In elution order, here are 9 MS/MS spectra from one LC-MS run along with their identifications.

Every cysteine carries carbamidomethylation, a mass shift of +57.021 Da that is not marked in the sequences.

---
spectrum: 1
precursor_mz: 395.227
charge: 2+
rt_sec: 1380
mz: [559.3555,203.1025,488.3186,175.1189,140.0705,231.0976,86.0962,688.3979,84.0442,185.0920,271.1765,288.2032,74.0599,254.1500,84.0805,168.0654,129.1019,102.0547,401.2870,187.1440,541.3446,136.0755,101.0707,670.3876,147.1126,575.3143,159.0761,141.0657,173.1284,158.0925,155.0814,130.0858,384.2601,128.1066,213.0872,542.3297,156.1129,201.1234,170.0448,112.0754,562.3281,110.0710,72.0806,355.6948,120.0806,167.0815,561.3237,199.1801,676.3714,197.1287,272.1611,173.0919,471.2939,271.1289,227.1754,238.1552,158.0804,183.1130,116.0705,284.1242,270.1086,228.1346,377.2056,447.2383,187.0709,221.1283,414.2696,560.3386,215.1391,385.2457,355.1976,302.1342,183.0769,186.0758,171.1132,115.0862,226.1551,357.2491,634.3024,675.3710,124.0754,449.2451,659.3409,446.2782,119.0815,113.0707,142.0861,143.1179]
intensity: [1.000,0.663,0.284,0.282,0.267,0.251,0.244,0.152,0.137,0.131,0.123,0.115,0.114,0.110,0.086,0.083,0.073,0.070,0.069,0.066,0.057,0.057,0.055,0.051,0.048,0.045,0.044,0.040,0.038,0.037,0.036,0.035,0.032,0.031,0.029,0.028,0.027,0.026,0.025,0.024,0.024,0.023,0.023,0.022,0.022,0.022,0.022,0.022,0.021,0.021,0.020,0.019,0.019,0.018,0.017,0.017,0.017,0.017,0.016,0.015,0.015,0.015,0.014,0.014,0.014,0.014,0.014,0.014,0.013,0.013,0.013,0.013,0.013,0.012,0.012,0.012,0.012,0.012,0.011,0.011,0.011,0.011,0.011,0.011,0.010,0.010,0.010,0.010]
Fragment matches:
- y5, 559.3555
- a2, 203.1025
- y4, 488.3186
- y1, 175.1189
- b2, 231.0976
- immonium L/I, 86.0962
- y6, 688.3979
- immonium E-18, 84.0442
- y2-17, 271.1765
- y2, 288.2032
- a1, 74.0599
- internal-ASL-18, 254.1500
- immonium E, 102.0547
- y3, 401.2870
- y5-18, 541.3446
- y6-18, 670.3876
- internal-AS, 159.0761
- internal-AS-18, 141.0657
- internal-SL-28, 173.1284
- y1-17, 158.0925
- y3-17, 384.2601
- b2-18, 213.0872
- y5-17, 542.3297
- internal-SL, 201.1234
- internal-LL-28, 199.1801
- internal-ASL, 272.1611
- y4-17, 471.2939
- internal-LL, 227.1754
- internal-SL-18, 183.1130
- b3-18, 284.1242
- internal-ASLL, 385.2457
- b3, 302.1342
Rank 1: TEASLLR
Match confidence: near certain

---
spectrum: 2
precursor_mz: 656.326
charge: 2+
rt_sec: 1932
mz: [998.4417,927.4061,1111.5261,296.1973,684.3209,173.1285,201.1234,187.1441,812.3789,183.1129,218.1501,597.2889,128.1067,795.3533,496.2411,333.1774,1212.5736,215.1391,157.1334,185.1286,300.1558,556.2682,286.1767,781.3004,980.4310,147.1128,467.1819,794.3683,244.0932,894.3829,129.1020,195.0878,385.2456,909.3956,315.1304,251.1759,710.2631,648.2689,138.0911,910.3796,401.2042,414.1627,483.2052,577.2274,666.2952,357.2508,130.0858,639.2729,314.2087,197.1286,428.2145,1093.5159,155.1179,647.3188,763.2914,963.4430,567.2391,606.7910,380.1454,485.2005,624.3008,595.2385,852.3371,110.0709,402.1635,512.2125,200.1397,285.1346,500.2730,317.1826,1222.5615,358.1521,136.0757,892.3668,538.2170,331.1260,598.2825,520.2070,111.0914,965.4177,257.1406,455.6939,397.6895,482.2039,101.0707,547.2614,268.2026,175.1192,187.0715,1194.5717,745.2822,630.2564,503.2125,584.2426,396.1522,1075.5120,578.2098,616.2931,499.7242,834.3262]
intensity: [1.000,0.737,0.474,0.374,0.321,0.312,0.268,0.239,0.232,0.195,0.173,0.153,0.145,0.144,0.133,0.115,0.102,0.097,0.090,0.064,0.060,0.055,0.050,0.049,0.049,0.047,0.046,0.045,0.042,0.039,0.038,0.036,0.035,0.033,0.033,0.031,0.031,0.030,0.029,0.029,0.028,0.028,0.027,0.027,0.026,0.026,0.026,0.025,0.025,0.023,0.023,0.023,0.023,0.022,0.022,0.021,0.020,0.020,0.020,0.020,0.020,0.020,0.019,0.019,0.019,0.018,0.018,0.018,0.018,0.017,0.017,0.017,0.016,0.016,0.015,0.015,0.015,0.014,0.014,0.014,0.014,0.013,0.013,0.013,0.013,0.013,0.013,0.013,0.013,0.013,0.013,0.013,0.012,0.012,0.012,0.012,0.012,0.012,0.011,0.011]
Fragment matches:
- y9, 998.4417
- y8, 927.4061
- y10, 1111.5261
- b3-18, 296.1973
- y6, 684.3209
- a2, 173.1285
- b2, 201.1234
- internal-TL-28, 187.1441
- y7, 812.3789
- b2-18, 183.1129
- y2, 218.1501
- y5, 597.2889
- y7-17, 795.3533
- y4, 496.2411
- y3, 333.1774
- y11, 1212.5736
- internal-TL, 215.1391
- internal-LA-28, 157.1334
- internal-LA, 185.1286
- internal-LAD, 300.1558
- y10^2+, 556.2682
- internal-TLA, 286.1767
- y9-18, 980.4310
- y1, 147.1128
- y7-18, 794.3683
- internal-DQ, 244.0932
- y1-18, 129.1020
- b4, 385.2456
- y8-18, 909.3956
- internal-ADQ, 315.1304
- y8-17, 910.3796
- internal-TLAD, 401.2042
- a4, 357.2508
- y1-17, 130.0858
- b3, 314.2087
- internal-TL-18, 197.1286
- internal-LADQ, 428.2145
- y10-18, 1093.5159
- prec-18^2+, 647.3188
- y11^2+, 606.7910
- internal-TYD, 380.1454
- internal-ADQS, 402.1635
- y2-18, 200.1397
- b5, 500.2730
- immonium Y, 136.0757
- internal-DQS, 331.1260
- y11-17^2+, 598.2825
- y8-17^2+, 455.6939
- y7-18^2+, 397.6895
- immonium Q, 101.0707
- y10-18^2+, 547.2614
- internal-AD, 187.0715
- y11-18, 1194.5717
- y9^2+, 499.7242
Rank 1: VTLADQSTYDAK
Match confidence: near certain

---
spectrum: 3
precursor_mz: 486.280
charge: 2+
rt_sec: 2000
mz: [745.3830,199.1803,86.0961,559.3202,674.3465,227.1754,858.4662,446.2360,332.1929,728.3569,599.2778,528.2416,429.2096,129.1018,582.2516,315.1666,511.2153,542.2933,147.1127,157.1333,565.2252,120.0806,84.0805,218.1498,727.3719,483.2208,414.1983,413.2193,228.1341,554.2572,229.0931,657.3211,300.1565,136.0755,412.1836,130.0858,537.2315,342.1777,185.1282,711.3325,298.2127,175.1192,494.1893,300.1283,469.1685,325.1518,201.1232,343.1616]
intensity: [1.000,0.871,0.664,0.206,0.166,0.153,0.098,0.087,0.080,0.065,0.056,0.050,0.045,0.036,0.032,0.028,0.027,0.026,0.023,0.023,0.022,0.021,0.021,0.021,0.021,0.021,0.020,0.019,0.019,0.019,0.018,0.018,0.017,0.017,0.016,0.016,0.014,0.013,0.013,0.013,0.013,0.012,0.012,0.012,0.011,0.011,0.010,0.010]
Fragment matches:
- y7, 745.3830
- a2, 199.1803
- immonium L/I, 86.0961
- y5, 559.3202
- y6, 674.3465
- b2, 227.1754
- y8, 858.4662
- y4, 446.2360
- y3, 332.1929
- y7-17, 728.3569
- y4-17, 429.2096
- y1-18, 129.1018
- y3-17, 315.1666
- y5-17, 542.2933
- y1, 147.1127
- internal-IA-28, 157.1333
- immonium K-17, 84.0805
- y2, 218.1498
- y7-18, 727.3719
- internal-ADLN, 414.1983
- internal-LN, 228.1341
- internal-NN, 229.0931
- y6-17, 657.3211
- internal-IAD, 300.1565
- y1-17, 130.0858
- internal-LNN, 342.1777
- internal-IA, 185.1282
- b3, 298.2127
- internal-NNA, 300.1283
- y2-17, 201.1232
- internal-DLN, 343.1616
Rank 1: LIADLNNAK
Match confidence: near certain

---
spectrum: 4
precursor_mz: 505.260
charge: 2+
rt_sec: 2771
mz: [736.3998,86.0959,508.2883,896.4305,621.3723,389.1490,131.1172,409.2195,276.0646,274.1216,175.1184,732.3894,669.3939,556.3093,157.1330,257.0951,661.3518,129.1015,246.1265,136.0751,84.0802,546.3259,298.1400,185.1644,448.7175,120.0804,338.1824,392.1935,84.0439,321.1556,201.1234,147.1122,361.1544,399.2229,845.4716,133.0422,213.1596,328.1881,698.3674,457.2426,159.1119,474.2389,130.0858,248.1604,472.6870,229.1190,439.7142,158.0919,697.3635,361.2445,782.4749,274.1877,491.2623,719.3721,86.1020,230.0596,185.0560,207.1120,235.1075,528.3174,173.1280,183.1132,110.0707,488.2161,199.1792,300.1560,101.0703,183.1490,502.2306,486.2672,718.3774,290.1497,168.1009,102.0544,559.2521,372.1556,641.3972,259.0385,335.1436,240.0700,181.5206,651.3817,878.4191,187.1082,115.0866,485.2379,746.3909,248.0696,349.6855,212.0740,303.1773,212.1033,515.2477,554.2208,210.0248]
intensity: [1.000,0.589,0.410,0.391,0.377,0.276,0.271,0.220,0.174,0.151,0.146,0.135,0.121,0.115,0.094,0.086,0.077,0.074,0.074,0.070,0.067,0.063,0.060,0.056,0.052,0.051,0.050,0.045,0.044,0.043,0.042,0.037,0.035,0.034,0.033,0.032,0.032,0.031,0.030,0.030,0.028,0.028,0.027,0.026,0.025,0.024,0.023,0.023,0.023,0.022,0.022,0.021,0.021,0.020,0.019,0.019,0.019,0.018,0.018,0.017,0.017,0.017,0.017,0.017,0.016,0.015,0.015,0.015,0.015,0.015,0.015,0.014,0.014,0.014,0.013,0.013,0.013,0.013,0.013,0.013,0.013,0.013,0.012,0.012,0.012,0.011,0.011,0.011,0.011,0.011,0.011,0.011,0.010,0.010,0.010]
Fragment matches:
- y6, 736.3998
- immonium L/I, 86.0959
- y4, 508.2883
- y7, 896.4305
- y5, 621.3723
- b3, 389.1490
- y3, 409.2195
- internal-CD, 276.0646
- b2, 274.1216
- y1, 175.1184
- a2, 246.1265
- immonium Y, 136.0751
- internal-IV-28, 185.1644
- y7^2+, 448.7175
- y2, 338.1824
- y3-17, 392.1935
- y2-17, 321.1556
- internal-DI-28, 201.1234
- a3, 361.1544
- internal-DIVA, 399.2229
- immonium C(cam), 133.0422
- internal-IV, 213.1596
- internal-DIV, 328.1881
- a4, 474.2389
- internal-DI, 229.1190
- y7-18^2+, 439.7142
- y1-17, 158.0919
- y4-17, 491.2623
- y6-17, 719.3721
- internal-AY-28, 207.1120
- internal-AY, 235.1075
- internal-CDIV, 488.2161
- b4, 502.2306
- y7-18, 878.4191
- internal-CD-28, 248.0696
Rank 1: LCDIVAYR
Match confidence: near certain
Further peaks fit a co-eluting peptide: KQAEVLLADGQLTK, charge 3, m/z 505.29; its peaks: y1 147.1122, y2 248.1604, y3 361.2445, b4 457.2426, y5 546.3259, b5 556.3093, y6 661.3518, b6 669.3939, y7 732.3894, b7 782.4749, y8 845.4716

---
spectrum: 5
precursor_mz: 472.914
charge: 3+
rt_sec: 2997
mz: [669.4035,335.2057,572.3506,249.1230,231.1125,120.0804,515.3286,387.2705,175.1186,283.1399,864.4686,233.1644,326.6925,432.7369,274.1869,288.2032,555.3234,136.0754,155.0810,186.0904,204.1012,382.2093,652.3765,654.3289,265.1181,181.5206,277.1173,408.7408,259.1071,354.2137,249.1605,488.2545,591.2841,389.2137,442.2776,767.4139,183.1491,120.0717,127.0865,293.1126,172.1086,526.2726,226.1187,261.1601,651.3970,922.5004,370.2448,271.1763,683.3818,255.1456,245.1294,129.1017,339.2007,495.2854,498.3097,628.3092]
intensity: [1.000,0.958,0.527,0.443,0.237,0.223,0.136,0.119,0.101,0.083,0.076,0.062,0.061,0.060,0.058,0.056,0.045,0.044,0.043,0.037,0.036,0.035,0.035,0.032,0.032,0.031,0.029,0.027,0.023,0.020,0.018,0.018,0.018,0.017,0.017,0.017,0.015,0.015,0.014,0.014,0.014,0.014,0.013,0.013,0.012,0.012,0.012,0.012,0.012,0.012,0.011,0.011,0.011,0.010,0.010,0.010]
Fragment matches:
- immonium F, 120.0804
- y1, 175.1186
- y7, 864.4686
- a2, 233.1644
- y7^2+, 432.7369
- y2, 274.1869
- immonium Y, 136.0754
- y5, 654.3289
- y8-18^2+, 488.2545
- y3, 389.2137
- y6, 767.4139
- y4, 526.2726
- b2, 261.1601
Rank 1: FIYEPIQHDVR
Match confidence: very likely
Further peaks fit a co-eluting peptide: EFPGQVLR, charge 2, m/z 473.26; its peaks: b2 277.1173, y2 288.2032, y3 387.2705, y4 515.3286, y5 572.3506, y6 669.4035

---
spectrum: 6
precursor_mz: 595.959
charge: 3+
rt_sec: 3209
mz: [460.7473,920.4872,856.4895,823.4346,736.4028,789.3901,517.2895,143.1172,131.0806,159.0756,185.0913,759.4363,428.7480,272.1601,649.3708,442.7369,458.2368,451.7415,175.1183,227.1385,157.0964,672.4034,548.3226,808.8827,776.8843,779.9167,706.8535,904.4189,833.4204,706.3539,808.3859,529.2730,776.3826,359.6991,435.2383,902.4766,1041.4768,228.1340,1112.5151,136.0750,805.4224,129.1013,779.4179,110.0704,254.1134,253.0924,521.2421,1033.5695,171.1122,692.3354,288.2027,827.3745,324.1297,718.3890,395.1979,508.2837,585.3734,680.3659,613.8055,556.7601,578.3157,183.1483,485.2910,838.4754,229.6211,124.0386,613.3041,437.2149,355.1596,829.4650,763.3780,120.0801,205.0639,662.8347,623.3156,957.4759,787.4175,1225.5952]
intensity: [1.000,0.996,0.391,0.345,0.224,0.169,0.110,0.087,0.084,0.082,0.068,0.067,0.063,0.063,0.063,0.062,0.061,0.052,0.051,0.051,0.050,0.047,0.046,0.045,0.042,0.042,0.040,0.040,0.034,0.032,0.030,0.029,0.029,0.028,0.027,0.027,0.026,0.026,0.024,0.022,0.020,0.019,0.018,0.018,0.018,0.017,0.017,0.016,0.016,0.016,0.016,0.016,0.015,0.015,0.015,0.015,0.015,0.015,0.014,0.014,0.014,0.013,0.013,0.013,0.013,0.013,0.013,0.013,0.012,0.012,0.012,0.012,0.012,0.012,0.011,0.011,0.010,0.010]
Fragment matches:
- y7, 789.3901
- a2, 143.1172
- y4, 458.2368
- y1, 175.1183
- y15^2+ M+1, 808.8827
- y15-64^2+ M+1, 776.8843
- y13^2+ M+1, 706.8535
- y8, 904.4189
- y13^2+, 706.3539
- y15^2+, 808.3859
- y5, 529.2730
- y15-64^2+, 776.3826
- y9, 1041.4768
- b3, 228.1340
- y10, 1112.5151
- immonium Y, 136.0750
- immonium H, 110.0704
- y9^2+, 521.2421
- b2, 171.1122
- y6, 692.3354
- y7^2+, 395.1979
- y11^2+ M+1, 613.8055
- y10^2+, 556.7601
- y4^2+, 229.6211
- y11^2+, 613.3041
- y12^2+, 662.8347
- y11, 1225.5952
Rank 1: GLGM[+15.9949]SVIAHDPYAPADR
Match confidence: very likely
Further peaks fit a co-eluting peptide: SALPSSTIM[+15.9949]IR, charge 2, m/z 596.32; its peaks: b2 159.0756, b3 272.1601, y2 288.2027, y3 435.2383, y4 548.3226, y5 649.3708, y6 736.4028, y7 823.4346, y8 920.4872, y9 1033.5695

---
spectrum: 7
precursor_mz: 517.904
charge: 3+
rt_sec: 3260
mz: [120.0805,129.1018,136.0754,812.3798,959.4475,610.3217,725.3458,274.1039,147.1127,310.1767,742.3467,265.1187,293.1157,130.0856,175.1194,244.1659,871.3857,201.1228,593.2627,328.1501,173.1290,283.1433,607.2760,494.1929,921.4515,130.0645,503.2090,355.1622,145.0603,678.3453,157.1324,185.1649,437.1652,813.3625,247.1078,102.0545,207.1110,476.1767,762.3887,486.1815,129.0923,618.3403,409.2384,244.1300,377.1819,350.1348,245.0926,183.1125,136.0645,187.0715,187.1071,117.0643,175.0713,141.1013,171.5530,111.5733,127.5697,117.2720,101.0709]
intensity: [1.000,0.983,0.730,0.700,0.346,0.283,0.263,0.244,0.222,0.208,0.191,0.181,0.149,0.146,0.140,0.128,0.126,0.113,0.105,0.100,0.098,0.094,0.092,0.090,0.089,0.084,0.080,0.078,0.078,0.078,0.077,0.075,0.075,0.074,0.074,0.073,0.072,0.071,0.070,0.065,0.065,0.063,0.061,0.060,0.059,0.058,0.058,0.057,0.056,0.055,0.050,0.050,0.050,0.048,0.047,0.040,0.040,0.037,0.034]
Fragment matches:
- immonium F, 120.0805
- a2, 129.1018
- immonium Y, 136.0754
- y7, 812.3798
- y8, 959.4475
- y5, 610.3217
- y6, 725.3458
- internal-SGE, 274.1039
- y1, 147.1127
- y2, 310.1767
- internal-EY-28, 265.1187
- internal-EY, 293.1157
- y1-17, 130.0856
- b6, 593.2627
- b4-18, 283.1433
- internal-SG, 145.0603
- internal-SGEY, 437.1652
- immonium E, 102.0545
- b3, 244.1300
- internal-NVY, 377.1819
- internal-GEY, 350.1348
- internal-GE, 187.0715
- internal-VS, 187.1071
Rank 1: GVSGEYFSDSNVYK
Match confidence: near certain

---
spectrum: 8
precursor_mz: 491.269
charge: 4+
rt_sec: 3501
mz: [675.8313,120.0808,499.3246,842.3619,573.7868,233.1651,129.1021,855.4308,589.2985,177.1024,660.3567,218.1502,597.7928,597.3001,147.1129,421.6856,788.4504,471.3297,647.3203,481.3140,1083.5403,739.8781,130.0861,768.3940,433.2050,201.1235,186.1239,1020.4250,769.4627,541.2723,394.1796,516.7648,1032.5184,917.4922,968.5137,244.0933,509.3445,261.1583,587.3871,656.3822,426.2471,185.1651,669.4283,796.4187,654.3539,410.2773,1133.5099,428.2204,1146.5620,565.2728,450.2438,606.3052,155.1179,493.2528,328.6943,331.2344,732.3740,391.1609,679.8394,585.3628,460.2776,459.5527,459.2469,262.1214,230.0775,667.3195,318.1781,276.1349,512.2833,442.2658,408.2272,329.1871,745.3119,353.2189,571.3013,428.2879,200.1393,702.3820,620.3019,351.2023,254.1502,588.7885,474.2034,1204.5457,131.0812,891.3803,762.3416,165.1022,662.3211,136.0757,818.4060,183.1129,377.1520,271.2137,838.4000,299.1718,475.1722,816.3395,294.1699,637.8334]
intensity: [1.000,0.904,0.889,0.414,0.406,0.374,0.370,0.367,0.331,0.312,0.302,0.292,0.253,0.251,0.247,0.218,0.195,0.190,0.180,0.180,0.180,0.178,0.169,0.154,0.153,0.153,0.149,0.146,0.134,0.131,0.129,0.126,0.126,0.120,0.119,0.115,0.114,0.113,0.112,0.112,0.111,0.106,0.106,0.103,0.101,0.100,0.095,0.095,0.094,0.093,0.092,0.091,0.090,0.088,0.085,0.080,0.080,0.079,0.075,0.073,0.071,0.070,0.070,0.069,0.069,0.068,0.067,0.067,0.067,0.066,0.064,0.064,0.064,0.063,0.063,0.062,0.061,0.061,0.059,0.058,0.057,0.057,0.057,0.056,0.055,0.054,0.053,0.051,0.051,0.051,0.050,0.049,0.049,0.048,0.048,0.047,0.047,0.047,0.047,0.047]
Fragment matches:
- y12^2+, 675.8313
- immonium F, 120.0808
- b5, 499.3246
- y10^2+, 573.7868
- y1-18, 129.1021
- y6, 660.3567
- y2, 218.1502
- y1, 147.1129
- y7, 788.4504
- a5, 471.3297
- y11^2+, 647.3203
- b5-18, 481.3140
- y1-17, 130.0861
- y2-17, 201.1235
- y15^3+, 541.2723
- y9^2+, 516.7648
- y9, 1032.5184
- y8, 917.4922
- b7, 669.4283
- b4-18, 410.2773
- y10, 1146.5620
- y10-17^2+, 565.2728
- y8-18^2+, 450.2438
- y3, 331.2344
- y13^2+, 732.3740
- y4, 460.2776
- y8^2+, 459.2469
- internal-ND, 230.0775
- y12-17^2+, 667.3195
- y4-18, 442.2658
- b4, 428.2879
- y2-18, 200.1393
Rank 1: KVLSALGFNDEKAEEIAK
Match confidence: near certain
Further peaks fit a co-eluting peptide: LFQDISNLDHAAK, charge 3, m/z 491.26; its peaks: b2 261.1583, y4 426.2471, y6 654.3539, b7 818.4060, y8 855.4308, y9 968.5137, y10 1083.5403

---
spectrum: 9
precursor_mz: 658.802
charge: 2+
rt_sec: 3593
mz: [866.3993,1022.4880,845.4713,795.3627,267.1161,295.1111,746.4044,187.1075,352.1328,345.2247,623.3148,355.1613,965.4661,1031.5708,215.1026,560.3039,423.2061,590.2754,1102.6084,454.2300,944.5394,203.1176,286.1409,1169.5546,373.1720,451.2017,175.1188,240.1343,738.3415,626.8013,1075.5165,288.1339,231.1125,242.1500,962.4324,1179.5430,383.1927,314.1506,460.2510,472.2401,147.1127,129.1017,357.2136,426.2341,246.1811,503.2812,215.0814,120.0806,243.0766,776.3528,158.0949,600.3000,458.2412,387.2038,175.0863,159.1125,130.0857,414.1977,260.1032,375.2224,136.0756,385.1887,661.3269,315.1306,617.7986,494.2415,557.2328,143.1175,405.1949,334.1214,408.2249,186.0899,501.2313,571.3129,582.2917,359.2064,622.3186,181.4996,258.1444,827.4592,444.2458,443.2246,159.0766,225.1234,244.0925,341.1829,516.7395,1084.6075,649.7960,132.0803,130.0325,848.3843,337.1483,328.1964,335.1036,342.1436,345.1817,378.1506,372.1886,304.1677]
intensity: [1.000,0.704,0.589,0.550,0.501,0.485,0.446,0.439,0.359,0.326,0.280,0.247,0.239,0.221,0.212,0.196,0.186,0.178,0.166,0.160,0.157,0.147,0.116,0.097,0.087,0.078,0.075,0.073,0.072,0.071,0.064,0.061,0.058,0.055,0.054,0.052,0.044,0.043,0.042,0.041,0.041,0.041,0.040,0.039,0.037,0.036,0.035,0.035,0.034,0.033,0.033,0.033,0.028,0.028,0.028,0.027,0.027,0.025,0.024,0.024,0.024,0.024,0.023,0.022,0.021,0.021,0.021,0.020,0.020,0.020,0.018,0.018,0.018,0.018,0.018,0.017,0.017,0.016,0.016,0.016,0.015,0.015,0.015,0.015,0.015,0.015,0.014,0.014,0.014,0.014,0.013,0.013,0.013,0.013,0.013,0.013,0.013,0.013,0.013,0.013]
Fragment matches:
- y8, 866.3993
- y10, 1022.4880
- y7, 795.3627
- a2, 267.1161
- b2, 295.1111
- b3, 352.1328
- y3, 345.2247
- y5, 623.3148
- y9, 965.4661
- a4, 423.2061
- internal-DGI, 286.1409
- y11, 1169.5546
- b4, 451.2017
- y1, 175.1188
- y6, 738.3415
- prec-64^2+, 626.8013
- b3-64, 288.1339
- b2-64, 231.1125
- y4, 460.2510
- immonium F, 120.0806
- y1-17, 158.0949
- b5-64, 458.2412
- b4-64, 387.2038
- immonium Y, 136.0756
- b3-18, 334.1214
- y4-17, 443.2246
- internal-AGD, 244.0925
- prec-18^2+, 649.7960
- y8-18, 848.3843
- y3-17, 328.1964
- internal-FGV, 304.1677
Rank 1: M[+15.9949]FGVAGDYDGIR
Match confidence: near certain

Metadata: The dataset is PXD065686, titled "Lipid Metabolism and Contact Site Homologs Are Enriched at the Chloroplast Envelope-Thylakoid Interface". The sample was sourced from Lathyrus oleraceus. Pea chloroplasts were lysed, and membranes were separated on discontinuous then continuous sucrose gradients. Fractions were TCA-precipitated, gel-loaded and digested in-gel with trypsin. Peptides were run by nano-LC-MS/MS on a CSH C18 column with an Orbitrap Eclipse and searched with Mascot. Sample details: material: chloroplast membrane fraction; extract: sucrose gradient membrane fraction, in-gel tryptic digest. Protease for the digest: trypsin. The experiment used Orbitrap Eclipse as its mass spectrometer.